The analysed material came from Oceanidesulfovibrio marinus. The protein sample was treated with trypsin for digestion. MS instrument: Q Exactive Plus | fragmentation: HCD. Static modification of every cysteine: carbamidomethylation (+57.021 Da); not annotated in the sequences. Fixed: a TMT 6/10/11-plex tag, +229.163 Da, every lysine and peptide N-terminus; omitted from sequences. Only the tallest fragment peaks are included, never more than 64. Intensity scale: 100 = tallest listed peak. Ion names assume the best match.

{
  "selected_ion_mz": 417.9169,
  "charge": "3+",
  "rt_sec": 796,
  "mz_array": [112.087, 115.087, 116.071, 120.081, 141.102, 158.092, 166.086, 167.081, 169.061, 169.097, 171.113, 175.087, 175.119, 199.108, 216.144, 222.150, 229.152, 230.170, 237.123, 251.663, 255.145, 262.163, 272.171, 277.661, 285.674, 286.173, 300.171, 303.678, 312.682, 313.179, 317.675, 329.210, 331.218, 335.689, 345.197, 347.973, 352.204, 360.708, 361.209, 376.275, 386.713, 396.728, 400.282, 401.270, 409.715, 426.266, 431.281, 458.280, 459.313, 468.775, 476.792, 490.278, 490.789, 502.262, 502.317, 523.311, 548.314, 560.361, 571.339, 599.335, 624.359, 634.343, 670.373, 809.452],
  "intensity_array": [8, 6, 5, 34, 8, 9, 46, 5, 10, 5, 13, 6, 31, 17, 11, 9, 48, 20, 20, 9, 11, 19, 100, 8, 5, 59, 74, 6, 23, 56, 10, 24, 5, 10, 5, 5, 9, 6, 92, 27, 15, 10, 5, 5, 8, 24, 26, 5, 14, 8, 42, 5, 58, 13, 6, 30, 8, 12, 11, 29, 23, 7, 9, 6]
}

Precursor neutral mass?
Neutral mass: 1250.729 Da; formula: (m/z − 1.00728) × 3.

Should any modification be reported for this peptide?
Nope.

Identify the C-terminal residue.
Arginine, i.e. R.

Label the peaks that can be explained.
175.119 y1, 272.171 y2, 502.262 y4, 809.452 y7, 222.150 b2^2+, 426.266 b6^2+, 490.789 b7^2+, 158.092 y1-17, 255.145 y2-17, 262.163 b3-17^2+, 112.087 immonium R-17, 230.170 tag ion

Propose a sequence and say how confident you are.
GRPPLTEPR
Certainty: confident
Not ruled out: none close

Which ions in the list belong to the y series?
y1, y2, y4 and y7.

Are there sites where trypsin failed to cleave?
No site was missed.

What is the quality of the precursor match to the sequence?
The error is -0.7 ppm, given a calculated m/z of 417.9172.

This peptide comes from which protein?
SH3 domain-containing protein (DQK91_12075, A0A6P1ZGY9), residues 131 to 139.